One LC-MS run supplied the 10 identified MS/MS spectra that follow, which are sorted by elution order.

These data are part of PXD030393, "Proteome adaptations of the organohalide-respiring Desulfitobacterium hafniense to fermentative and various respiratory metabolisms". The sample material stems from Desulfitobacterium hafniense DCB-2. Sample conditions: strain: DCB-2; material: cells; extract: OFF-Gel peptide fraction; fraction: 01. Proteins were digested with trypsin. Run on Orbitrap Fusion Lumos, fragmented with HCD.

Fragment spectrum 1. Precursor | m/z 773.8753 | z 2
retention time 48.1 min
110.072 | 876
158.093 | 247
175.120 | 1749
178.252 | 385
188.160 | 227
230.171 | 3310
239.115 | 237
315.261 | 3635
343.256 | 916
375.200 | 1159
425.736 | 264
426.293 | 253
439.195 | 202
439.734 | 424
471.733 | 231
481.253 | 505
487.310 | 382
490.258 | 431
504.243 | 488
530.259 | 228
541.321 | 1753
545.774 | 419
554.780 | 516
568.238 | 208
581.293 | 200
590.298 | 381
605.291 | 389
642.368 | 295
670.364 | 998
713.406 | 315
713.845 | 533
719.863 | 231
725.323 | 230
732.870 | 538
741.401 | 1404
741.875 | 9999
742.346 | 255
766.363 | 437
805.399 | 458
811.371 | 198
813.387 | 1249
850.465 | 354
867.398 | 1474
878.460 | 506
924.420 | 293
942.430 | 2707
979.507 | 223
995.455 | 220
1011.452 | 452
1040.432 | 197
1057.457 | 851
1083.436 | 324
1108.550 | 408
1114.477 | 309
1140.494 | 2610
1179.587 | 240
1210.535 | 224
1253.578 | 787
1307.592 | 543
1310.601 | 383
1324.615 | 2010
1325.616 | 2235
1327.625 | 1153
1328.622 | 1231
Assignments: y1 +R 175.120; y3 +AE 375.200; y4 +E 504.243; y5 +T 605.291; y6 +H 742.346; y7 +A 813.387; y8 +E 942.430; y9 +D 1057.457; b1 +(+229.16)-I 343.256; b5 805.399; b6^2+ +H 471.733; y1-17 158.093; y6-17 725.323; y8-18 924.420; y9-17 1040.432; y10-64 1140.494; b2-64 426.293; b3-64 541.321; b4-64 670.364; b5-64 741.401; b6-64 878.460; b7-64 979.507; b8-64 1108.550; b9-64 1179.587; a1 315.261; prec-64^2+ 741.875; internal-EAHT 439.195; imm(H) 110.072; cleaved tag 230.171
Putative peptide: (+229.16)-IM(+15.99)DEAHTEAER
How sure: 0.99
Mods: a TMT 6/10/11-plex tag on the N-terminus and oxidation on M2
Protein: ATPase (Dhaf_3829, B8FRT5)
Position in protein: 71-81
Stretches of unproven order: A9-E10

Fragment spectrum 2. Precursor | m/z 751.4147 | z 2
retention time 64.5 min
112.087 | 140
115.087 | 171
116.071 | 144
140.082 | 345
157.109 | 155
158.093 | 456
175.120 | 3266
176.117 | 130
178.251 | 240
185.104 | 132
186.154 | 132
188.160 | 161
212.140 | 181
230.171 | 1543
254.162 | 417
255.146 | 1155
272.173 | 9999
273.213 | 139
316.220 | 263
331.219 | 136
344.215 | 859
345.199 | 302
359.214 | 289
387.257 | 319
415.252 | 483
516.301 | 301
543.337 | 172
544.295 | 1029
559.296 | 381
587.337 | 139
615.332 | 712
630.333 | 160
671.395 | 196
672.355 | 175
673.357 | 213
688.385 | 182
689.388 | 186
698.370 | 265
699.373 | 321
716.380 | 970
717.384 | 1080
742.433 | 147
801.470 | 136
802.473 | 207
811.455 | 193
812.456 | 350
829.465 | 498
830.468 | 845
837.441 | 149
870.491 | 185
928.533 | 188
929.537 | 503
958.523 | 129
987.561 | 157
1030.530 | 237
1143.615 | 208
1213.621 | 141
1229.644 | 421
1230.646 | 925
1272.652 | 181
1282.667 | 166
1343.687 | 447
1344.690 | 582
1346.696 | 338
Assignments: y1 +R 175.120; y9 1030.530; y10 +I 1143.615; b1 +(+229.16)-E 359.214; b3 +IA 543.337; b4 +Q 671.395; b5 +A 742.433; b6 +Q 870.491; y1-18 157.109; y1-17 158.093; a1 331.219; imm(R-17) 112.087; cleaved tag 230.171
Putative peptide: (+229.16)-EIAQAQLEQSR
How sure: 0.90
Mods: a TMT 6/10/11-plex tag on the N-terminus
Protein: Valine--tRNA ligase (valS, B8FVG4)
Position in protein: 825-835
Stretches of unproven order: L7-S10
Apparently also in the isolation window: (+229.16)-NAEATLVGQDPR (2+, m/z 750.41): y2 272.173; b2 415.252; b3 544.295; b4 615.332; b5 716.380; b6 829.465; b7 928.533

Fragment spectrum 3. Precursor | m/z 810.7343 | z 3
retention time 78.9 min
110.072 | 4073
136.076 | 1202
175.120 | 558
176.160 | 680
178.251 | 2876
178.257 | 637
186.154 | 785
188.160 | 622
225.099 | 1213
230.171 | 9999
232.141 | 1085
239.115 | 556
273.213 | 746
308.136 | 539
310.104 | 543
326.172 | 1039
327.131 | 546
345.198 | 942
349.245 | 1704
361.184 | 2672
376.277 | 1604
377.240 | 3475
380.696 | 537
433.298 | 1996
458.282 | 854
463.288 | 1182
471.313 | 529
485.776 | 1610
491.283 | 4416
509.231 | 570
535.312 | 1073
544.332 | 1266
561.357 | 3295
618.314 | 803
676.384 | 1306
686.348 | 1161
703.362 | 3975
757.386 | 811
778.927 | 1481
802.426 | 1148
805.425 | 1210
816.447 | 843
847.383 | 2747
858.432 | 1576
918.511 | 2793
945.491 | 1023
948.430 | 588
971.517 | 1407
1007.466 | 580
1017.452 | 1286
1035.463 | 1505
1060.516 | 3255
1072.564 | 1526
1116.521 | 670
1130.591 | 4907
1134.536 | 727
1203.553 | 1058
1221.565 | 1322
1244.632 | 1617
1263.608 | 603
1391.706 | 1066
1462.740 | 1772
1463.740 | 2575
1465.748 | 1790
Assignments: y1 +R 175.120; y2 +G 232.141; y3 +E 361.184; y6 +PID 686.348; y7 +A 757.386; y8 +T 858.432; y9 +L 971.517; y10 +T 1072.564; b1 +(+229.16)-D 345.198; b2 +L 458.282; b3 +C(+57.02) 618.314; b5 +ND 847.383; b6 +T 948.430; b7 +S 1035.463; b8 +V 1134.536; b9 +S 1221.565; b7-18 1017.452; b8-18 1116.521; b9-18 1203.553; a7 1007.466; internal-PID 326.172; imm(H) 110.072; cleaved tag 230.171
Putative peptide: (+229.16)-DLC(+57.02)NDTSVSHTLTAPIDEGR
How sure: 0.99
Mods: a TMT 6/10/11-plex tag on the N-terminus and carbamidomethylation on C3
Protein: L-gulonate 3-dehydrogenase (Dhaf_3999, B8FSZ3)
Position in protein: 258-277
Stretches of unproven order: N4-D5, P15-D17

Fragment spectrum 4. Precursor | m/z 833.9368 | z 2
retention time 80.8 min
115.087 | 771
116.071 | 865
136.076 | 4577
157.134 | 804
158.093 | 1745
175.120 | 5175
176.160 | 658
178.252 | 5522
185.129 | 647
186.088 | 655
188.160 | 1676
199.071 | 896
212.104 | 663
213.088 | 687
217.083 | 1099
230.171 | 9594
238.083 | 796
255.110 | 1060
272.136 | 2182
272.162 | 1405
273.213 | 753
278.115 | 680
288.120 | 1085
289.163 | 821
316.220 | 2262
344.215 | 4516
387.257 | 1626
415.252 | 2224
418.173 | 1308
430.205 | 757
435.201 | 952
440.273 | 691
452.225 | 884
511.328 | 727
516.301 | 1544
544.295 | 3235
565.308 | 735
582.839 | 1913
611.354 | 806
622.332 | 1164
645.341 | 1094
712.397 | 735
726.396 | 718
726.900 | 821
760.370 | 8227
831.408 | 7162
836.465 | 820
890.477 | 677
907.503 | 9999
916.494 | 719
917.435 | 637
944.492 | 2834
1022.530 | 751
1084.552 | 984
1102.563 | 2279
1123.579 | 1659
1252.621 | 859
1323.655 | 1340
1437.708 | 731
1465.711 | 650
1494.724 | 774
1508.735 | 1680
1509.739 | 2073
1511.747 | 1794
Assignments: y1 +R 175.120; y2 +N 289.163; y3 +Y 452.225; y4 +L 565.308; y5 +G 622.332; y7 +LT 836.465; y8 +A 907.503; y9 +D 1022.530; y10 +T 1123.579; y11 +E 1252.621; y12 +A 1323.655; b1 +(+229.16)-N 344.215; b2 +A 415.252; b3 +E 544.295; b4 +T 645.341; b5 +D 760.370; b6 +A 831.408; b7 +L 944.492; b9 +TG 1102.563; y1-17 158.093; y2-17 272.136; y3-17 435.201; y8-17 890.477; b9-18 1084.552; a1 316.220; a2 387.257; a3 516.301; a7 916.494; internal-AL-28 157.134; internal-AL 185.129; internal-TD-18 199.071; internal-TD 217.083; internal-LTG 272.162; internal-YN 278.115; internal-TDA 288.120; imm(Y) 136.076; cleaved tag 230.171
Putative peptide: (+229.16)-NAETDALTGLYNR
How sure: 0.99
Mods: a TMT 6/10/11-plex tag on the N-terminus
Protein: Diguanylate cyclase (Dhaf_0567, B8FUY7)
Position in protein: 124-136
Stretches of unproven order: none

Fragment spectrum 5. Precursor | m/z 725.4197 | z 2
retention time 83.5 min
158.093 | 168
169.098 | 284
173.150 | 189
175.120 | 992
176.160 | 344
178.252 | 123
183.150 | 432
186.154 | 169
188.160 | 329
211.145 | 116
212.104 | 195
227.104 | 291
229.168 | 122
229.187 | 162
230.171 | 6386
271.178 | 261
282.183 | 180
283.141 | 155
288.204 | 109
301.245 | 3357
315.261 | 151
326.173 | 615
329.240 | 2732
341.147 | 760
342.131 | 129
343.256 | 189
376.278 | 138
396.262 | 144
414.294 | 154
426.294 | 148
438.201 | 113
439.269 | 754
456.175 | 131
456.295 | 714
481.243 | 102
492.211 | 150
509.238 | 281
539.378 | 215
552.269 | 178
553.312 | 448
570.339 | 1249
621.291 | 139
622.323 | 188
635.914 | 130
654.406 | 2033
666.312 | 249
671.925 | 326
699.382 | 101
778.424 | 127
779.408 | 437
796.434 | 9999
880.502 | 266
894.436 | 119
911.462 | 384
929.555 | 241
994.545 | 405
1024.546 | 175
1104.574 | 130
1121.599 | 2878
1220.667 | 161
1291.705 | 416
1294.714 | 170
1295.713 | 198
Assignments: y1 +R 175.120; y2 +L 288.204; y4 +PA 456.295; y5 +N 570.339; y6 +E 699.382; y7 +P 796.434; y8 +D 911.462; y9 +I 1024.546; y10 +P 1121.599; b1 +(+229.16)-V 329.240; b2 +P 426.294; b3 +I 539.378; b4 +D 654.406; b6 +PE 880.502; b7 +N 994.545; y1-17 158.093; y2-17 271.178; y4-17 439.269; y5-17 553.312; y7-18 778.424; y7-17 779.408; y8-17 894.436; y10-17 1104.574; a1 301.245; internal-PA 169.098; internal-PI-28 183.150; internal-PI 211.145; internal-NP 212.104; internal-PE 227.104; internal-PAL 282.183; internal-NPA 283.141; internal-PID 326.173; internal-PEN 341.147; internal-DPE 342.131; internal-PENP 438.201; internal-DPEN 456.175; internal-PENPA 509.238; internal-PIDPE 552.269; internal-PENPAL 622.323; internal-PIDPEN 666.312; cleaved tag 230.171
Putative peptide: (+229.16)-VPIDPENPALR
How sure: 0.99
Mods: a TMT 6/10/11-plex tag on the N-terminus
Protein: Hydrogenase, Fe-only (Dhaf_4621, B8FXM1)
Position in protein: 69-79
Stretches of unproven order: P8-A9

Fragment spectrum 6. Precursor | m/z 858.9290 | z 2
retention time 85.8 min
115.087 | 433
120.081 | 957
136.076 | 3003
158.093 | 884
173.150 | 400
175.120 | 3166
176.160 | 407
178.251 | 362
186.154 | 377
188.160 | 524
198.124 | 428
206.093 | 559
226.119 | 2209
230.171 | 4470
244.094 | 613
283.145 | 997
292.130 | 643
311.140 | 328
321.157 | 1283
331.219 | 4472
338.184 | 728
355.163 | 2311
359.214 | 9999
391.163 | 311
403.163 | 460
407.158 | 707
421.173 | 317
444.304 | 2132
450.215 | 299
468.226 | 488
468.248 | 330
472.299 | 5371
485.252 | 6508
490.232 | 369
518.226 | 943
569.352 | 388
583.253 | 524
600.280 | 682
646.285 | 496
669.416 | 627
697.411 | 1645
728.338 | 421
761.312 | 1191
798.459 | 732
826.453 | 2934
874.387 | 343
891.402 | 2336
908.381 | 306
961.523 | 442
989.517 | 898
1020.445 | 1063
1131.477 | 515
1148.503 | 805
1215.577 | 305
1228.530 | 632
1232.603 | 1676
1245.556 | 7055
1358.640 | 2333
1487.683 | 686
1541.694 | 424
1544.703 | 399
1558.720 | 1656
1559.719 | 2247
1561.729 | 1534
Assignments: y1 +R 175.120; y2 +Y 338.184; y3 +F 485.252; y4 +D 600.280; y5 +Q 728.338; y6 +Y 891.402; y7 +E 1020.445; y8 +Q 1148.503; y9 +P 1245.556; y10 +L 1358.640; b1 +(+229.16)-E 359.214; b2 +L 472.299; b3 +P 569.352; b4 +Q 697.411; b5 +E 826.453; b6 +Y 989.517; b8 +QD 1232.603; y1-17 158.093; y2-17 321.157; y3-17 468.226; y4-17 583.253; y8-17 1131.477; y9-17 1228.530; b8-17 1215.577; a1 331.219; a2 444.304; a4 669.416; a5 798.459; a6 961.523; internal-PQ-28 198.124; internal-PQ 226.119; internal-QD 244.094; internal-FY-28 283.145; internal-YQ 292.130; internal-FY 311.140; internal-PQE 355.163; internal-QDF 391.163; internal-QEY-18 403.163; internal-YQD 407.158; internal-QEY 421.173; internal-LPQE 468.248; internal-PQEY 518.226; internal-PQEYQ 646.285; internal-PQEYQD 761.312; imm(F) 120.081; imm(Y) 136.076; cleaved tag 230.171
Putative peptide: (+229.16)-ELPQEYQDFYR
How sure: 0.99
Mods: a TMT 6/10/11-plex tag on the N-terminus
Protein: D-lactate dehydrogenase (cytochrome) (Dhaf_3228, B8G1J4)
Position in protein: 32-42
Stretches of unproven order: none

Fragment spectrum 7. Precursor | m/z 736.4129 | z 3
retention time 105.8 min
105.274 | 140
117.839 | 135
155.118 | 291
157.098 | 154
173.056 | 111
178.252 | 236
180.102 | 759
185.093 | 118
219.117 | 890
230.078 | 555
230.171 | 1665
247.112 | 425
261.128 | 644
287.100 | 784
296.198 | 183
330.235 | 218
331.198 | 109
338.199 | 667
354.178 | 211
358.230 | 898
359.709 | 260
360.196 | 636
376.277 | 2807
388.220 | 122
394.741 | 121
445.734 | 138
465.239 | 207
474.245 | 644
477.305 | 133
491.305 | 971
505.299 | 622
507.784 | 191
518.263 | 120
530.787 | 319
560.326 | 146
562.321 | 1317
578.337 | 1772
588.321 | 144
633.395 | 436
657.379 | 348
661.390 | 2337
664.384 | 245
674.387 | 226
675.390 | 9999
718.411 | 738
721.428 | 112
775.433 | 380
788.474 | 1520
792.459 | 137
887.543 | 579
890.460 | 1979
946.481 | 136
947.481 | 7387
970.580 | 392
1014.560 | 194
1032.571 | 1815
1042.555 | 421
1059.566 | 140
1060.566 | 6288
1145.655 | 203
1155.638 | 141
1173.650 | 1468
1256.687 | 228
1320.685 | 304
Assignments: y1 +K(+229.16) 376.277; y2 +D 491.305; y3 +S 578.337; y4 +P 675.390; y4^2+ 338.199; y5 +L 788.474; y5^2+ 394.741; y6 +V 887.543; b1 +(+229.16)-Q 358.230; b2 +F 505.299; b3 +G 562.321; b4 +V 661.390; b5 +G 718.411; b6 +G 775.433; b7 +D 890.460; b8 +G 947.481; b9 +L 1060.566; b10 +I 1173.650; b11 +M(+15.99) 1320.685; y3-18 560.326; y4-18 657.379; y7-64 970.580; b9-18 1042.555; b10-18 1155.638; b11-64 1256.687; a1 330.235; a2 477.305; a4 633.395; a9 1032.571; a10 1145.655; internal-GV 157.098; internal-GD 173.056; internal-PS 185.093; internal-M(+15.99)V-28 219.117; internal-GGD 230.078; internal-M(+15.99)V 247.112; internal-IM(+15.99) 261.128; internal-GGDG 287.100; internal-IM(+15.99)V 360.196; cleaved tag 230.171
Putative peptide: (+229.16)-QFGVGGDGLIM(+15.99)VLPSDK(+229.16)
How sure: 0.99
Mods: a TMT 6/10/11-plex tag on the N-terminus, oxidation on M11 and a TMT 6/10/11-plex tag on K17
Protein: Diaminopimelate epimerase (dapF, B8FSD4)
Position in protein: 40-56
Stretches of unproven order: none

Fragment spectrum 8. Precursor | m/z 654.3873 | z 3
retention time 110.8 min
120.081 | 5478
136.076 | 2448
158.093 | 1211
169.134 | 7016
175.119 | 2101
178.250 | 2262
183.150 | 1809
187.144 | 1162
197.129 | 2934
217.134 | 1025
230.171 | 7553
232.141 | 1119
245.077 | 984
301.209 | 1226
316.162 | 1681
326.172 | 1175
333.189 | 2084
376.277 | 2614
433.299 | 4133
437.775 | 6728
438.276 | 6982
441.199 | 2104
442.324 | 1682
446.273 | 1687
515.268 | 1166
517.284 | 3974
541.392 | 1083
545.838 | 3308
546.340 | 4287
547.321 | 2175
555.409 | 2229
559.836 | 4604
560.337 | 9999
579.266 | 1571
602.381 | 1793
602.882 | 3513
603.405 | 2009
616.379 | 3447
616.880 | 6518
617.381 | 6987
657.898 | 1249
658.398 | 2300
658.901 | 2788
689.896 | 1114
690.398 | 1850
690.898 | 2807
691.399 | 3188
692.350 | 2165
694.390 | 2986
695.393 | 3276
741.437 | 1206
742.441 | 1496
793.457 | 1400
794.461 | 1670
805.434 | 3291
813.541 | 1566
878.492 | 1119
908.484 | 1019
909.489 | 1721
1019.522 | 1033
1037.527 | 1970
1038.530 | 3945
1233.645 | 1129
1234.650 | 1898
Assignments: y1 +K(+229.16) 376.277; y2 +G 433.299; y4 +GI 603.405; y6 +PL 813.541; b3 +(+229.16)-SM(+15.99)D 579.266; b4 +L 692.350; b5 +L 805.434; b3-64 515.268; b5-64 741.437; cleaved tag 230.171
Putative peptide: (+229.16)-SM(+15.99)DLLLETPLGIGK(+229.16)
How sure: 0.90
Mods: a TMT 6/10/11-plex tag on the N-terminus, oxidation on M2 and a TMT 6/10/11-plex tag on K14
Protein: Transcriptional regulator, CdaR (Dhaf_0545, B8FUW6)
Position in protein: 202-215
Stretches of unproven order: S1-D3, L6-T8, P9-L10, G11-I12

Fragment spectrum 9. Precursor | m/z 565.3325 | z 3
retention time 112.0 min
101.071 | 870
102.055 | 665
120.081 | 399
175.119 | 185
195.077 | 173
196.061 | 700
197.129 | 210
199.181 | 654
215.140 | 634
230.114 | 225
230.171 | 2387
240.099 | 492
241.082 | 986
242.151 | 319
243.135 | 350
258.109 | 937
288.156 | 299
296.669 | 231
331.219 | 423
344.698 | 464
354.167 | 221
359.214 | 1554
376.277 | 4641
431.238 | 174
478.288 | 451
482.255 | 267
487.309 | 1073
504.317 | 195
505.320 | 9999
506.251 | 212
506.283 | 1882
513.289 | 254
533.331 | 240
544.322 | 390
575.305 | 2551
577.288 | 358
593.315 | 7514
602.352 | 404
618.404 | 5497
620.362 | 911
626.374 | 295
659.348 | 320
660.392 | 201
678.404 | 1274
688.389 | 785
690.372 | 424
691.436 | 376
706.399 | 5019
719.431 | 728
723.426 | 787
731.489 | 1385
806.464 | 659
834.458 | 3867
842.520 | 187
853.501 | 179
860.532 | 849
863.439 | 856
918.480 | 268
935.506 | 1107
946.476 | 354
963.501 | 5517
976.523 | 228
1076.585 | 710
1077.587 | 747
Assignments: y1 +K(+229.16) 376.277; y2 +E 505.320; y3 +I 618.404; y4 +L 731.489; y5 +E 860.532; b1 +(+229.16)-E 359.214; b2 +F 506.283; b3 +S 593.315; b4 +L 706.399; b5 +Q 834.458; b6 +E 963.501; b7 +L 1076.585; y2-18 487.309; y5-18 842.520; b3-18 575.305; b4-18 688.389; b6-17 946.476; a1 331.219; a2 478.288; a4 678.404; a5 806.464; a6 935.506; internal-EL-28 215.140; internal-QE-28 230.114; internal-QE-18 240.099; internal-LQ 242.151; internal-EL 243.135; internal-QE 258.109; imm(Q) 101.071; imm(E) 102.055; imm(F) 120.081; cleaved tag 230.171; b7 isotope 1077.587
Putative peptide: (+229.16)-EFSLQELIEK(+229.16)
How sure: 0.99
Mods: a TMT 6/10/11-plex tag on the N-terminus and a TMT 6/10/11-plex tag on K10
Protein: Uncharacterized protein (Dhaf_3062, B8G024)
Position in protein: 237-246
Stretches of unproven order: none

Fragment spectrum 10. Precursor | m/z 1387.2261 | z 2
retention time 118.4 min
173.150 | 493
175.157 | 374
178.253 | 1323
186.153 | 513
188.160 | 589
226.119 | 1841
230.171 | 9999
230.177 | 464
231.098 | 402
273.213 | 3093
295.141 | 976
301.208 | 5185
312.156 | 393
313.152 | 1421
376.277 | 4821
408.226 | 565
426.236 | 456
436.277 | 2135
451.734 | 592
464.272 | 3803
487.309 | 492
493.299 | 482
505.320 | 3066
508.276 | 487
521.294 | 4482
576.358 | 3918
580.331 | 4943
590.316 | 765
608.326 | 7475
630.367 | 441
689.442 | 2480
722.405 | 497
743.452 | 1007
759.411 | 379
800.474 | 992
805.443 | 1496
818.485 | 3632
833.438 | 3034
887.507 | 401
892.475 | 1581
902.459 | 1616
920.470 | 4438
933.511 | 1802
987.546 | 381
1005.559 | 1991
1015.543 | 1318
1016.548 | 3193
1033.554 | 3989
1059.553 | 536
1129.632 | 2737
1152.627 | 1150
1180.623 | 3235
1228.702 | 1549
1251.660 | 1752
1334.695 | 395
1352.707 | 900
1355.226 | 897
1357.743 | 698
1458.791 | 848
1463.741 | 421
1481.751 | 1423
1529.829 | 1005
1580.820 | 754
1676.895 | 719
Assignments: y1 +K(+229.16) 376.277; y2 +E 505.320; y3 +A 576.358; y4 +L 689.442; y5 +E 818.485; y6 +D 933.511; b1 +(+229.16)-A 301.208; b2 +Y 464.272; b3 +G 521.294; b4 +S 608.326; b6 +PQ 833.438; b7 +S 920.470; b8 +L 1033.554; b9 +F 1180.623; b10 +A 1251.660; b11 +T 1352.707; b12 +E 1481.751; b13 +V 1580.820; y2-18 487.309; y5-18 800.474; y7-64 1016.548; y8-64 1129.632; y9-64 1228.702; y10-64 1357.743; y11-64 1458.791; y12-64 1529.829; y13-64 1676.895; b4-18 590.316; b7-18 902.459; b8-18 1015.543; b11-18 1334.695; b12-18 1463.741; a1 273.213; a2 436.277; a3 493.299; a4 580.331; a6 805.443; a7 892.475; a8 1005.559; a9 1152.627; prec-64^2+ 1355.226; internal-PQ 226.119; internal-TE 231.098; internal-SPQ-18 295.141; internal-SPQ 313.152; internal-PQSL 426.236; cleaved tag 230.171
Putative peptide: (+229.16)-AYGSPQSLFATEVLM(+15.99)DELAEK(+229.16)
How sure: 0.99
Mods: a TMT 6/10/11-plex tag on the N-terminus, oxidation on M15 and a TMT 6/10/11-plex tag on K21
Protein: Aldehyde oxidase and xanthine dehydrogenase molybdopterin binding (Dhaf_3146, B8G1B6)
Position in protein: 535-555
Stretches of unproven order: P5-Q6, L14-M15